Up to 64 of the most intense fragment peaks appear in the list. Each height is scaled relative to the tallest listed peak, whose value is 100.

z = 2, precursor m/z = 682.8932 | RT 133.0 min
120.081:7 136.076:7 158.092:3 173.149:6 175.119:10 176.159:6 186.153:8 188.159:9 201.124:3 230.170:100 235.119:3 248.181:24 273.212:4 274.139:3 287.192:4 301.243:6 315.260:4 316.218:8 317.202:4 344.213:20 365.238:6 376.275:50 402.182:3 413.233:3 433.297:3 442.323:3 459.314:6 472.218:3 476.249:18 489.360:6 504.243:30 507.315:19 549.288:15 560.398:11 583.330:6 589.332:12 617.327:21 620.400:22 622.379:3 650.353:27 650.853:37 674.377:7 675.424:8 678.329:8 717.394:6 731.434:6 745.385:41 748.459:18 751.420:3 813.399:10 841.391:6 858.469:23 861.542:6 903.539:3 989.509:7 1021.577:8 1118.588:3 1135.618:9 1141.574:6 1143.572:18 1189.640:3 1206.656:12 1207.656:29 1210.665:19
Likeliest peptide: (tmt)-NC(cam)IQLMK(tmt) [99%]
PTMs: a TMT 6/10/11-plex tag on the N-terminus, carbamidomethylation on C2 and a TMT 6/10/11-plex tag on K7
Monoisotopic mass: 1363.7722 Da
Precursor error: -0.2 ppm
Backbone bonds with an ion: 6 of 6
From protein: Tripeptidyl-peptidase 2 (TPP2, P29144)
Location: 1217-1223
Species: Homo sapiens
Residues the ladder does not order: none
Explained peaks:
120.081 7 none
136.076 7 none
158.092 3 none
173.149 6 none
175.119 10 none
176.159 6 none
186.153 8 none
188.159 9 none
201.124 3 none
230.170 100 intact tag
235.119 3 none
248.181 24 none
273.212 4 none
274.139 3 none
287.192 4 none
301.243 6 none
315.260 4 none
316.218 8 a(1)
317.202 4 none
344.213 20 b(1)
365.238 6 none
376.275 50 y(1)
402.182 3 int C(cam)IQ
413.233 3 none
433.297 3 none
442.323 3 none
459.314 6 none
472.218 3 none
476.249 18 a(2)
489.360 6 none
504.243 30 b(2)
507.315 19 y(2)
549.288 15 none
560.398 11 none
583.330 6 none
589.332 12 a(3)
617.327 21 b(3)
620.400 22 y(3)
622.379 3 none
650.353 27 none
650.853 37 none
674.377 7 prec-NH3 2+
675.424 8 none
678.329 8 none
717.394 6 a(4)
731.434 6 y(4)-NH3
745.385 41 b(4)
748.459 18 y(4)
751.420 3 none
813.399 10 none
841.391 6 none
858.469 23 b(5)
861.542 6 y(5)
903.539 3 none
989.509 7 b(6)
1021.577 8 y(6)
1118.588 3 none
1135.618 9 none
1141.574 6 none
1143.572 18 none
1189.640 3 none
1206.656 12 none
1207.656 29 none
1210.665 19 none

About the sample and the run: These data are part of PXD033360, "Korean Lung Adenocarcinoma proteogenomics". The material is from Homo sapiens. Digestion enzyme: trypsin. Spectra were acquired by HCD fragmentation; the instrument was Q Exactive.